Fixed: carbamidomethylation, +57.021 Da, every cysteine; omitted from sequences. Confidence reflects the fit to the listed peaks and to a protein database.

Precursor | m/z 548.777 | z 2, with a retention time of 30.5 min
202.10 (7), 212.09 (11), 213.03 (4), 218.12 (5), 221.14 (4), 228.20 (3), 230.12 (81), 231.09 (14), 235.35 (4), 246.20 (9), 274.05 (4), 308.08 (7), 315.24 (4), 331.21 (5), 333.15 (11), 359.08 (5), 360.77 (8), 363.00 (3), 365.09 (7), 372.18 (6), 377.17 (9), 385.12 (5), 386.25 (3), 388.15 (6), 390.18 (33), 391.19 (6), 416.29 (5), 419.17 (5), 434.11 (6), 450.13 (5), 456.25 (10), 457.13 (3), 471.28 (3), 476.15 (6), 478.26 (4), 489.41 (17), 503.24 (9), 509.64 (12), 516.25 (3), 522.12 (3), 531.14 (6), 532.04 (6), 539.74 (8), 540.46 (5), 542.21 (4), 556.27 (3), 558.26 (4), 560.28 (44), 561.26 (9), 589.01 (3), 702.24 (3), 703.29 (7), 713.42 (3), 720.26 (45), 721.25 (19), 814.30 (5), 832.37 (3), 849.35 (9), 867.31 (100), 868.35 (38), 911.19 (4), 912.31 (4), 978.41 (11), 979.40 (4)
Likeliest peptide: TQFCGIGSVK 0.99
Mods: only the fixed ones; Calculated monoisotopic mass: 1095.5383 Da; Backbone bonds with an ion: 7 of 9; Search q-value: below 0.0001
Peak annotations: y2 +VK at 246.20 | y3 +S at 333.15 | y4 +G at 390.18 | y5 +I at 503.24 | y6 +G at 560.28 | y7 +C at 720.26 | y7++ at 360.77 | y8 +F at 867.31 | b2 +TQ at 230.12 | b3 +F at 377.17 | y2-H2O at 228.20 | y3-H2O at 315.24 | y4-H2O at 372.18 | y6-H2O at 542.21 | y7-H2O at 702.24 | y7-NH3 at 703.29 | y8-H2O at 849.35 | y9-NH3 at 978.41 | y9-H2O++ at 489.41 | b2-H2O at 212.09 | b3-H2O at 359.08 | a2 at 202.10 | precursor-H2O++ at 539.74 | y4 13C at 391.19 | y6 13C at 561.26 | y7 13C at 721.25 | y8 13C at 868.35 | y9-NH3 13C at 979.40

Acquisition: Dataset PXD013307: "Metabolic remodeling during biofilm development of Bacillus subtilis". The sample under study is from Bacillus subtilis subsp. subtilis NCIB 3610 = ATCC 6051 = DSM 10. The sample: strain: NCIB 3610; material: pellicle biofilm cells; time: 28 h. The digest was prepared with trypsin. Fragmentation mode: HCD. MS2 resolution: low (0.5 m/z tolerance).